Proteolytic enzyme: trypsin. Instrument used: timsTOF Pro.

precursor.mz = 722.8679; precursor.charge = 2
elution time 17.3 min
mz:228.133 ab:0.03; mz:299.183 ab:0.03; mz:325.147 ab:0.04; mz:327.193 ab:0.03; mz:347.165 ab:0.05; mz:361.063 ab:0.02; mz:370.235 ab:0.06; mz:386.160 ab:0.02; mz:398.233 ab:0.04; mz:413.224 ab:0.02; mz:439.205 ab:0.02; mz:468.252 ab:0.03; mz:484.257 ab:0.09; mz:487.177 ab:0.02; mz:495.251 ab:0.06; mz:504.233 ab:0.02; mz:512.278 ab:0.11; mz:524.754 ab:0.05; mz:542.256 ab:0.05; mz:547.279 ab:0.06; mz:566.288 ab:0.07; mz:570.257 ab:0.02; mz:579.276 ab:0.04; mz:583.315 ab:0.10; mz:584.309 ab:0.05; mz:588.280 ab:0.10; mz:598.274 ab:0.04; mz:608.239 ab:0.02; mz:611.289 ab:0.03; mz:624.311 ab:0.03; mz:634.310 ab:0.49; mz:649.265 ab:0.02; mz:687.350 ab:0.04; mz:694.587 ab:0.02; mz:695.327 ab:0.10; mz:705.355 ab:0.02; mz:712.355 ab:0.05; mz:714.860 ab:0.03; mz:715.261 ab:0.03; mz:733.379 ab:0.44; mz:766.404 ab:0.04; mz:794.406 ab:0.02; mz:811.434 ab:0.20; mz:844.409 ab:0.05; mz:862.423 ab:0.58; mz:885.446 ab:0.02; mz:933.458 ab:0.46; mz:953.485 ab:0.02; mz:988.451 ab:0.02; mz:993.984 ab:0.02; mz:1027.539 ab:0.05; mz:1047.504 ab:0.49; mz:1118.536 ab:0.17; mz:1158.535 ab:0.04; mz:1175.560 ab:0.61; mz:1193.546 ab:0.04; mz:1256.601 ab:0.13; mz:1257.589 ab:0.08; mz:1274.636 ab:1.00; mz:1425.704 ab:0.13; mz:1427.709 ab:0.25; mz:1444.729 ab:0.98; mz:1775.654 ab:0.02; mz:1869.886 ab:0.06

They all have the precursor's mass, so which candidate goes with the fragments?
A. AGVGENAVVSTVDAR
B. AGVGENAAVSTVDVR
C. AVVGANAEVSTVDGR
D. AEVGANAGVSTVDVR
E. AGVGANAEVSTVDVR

Pick C, AVVGANAEVSTVDGR.

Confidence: 0.99
Identified fragments:
int(VGA)	228.133
y3	347.165
b5	398.233
b6-NH3	495.251
b6	512.278
y5	547.279
b7-NH3	566.288
y12-H2O(2+)	579.276
b7	583.315
y12(2+)	588.280
y6	634.310
y14(2+)	687.350
b8-NH3	695.327
b8	712.355
y7	733.379
b9-NH3	794.406
b9	811.434
y8-H2O	844.409
y8	862.423
y9	933.458
y10	1047.504
y11	1118.536
y12-NH3	1158.535
y12	1175.560
y13-H2O	1256.601
y13-NH3	1257.589
y13	1274.636
precursor	1444.729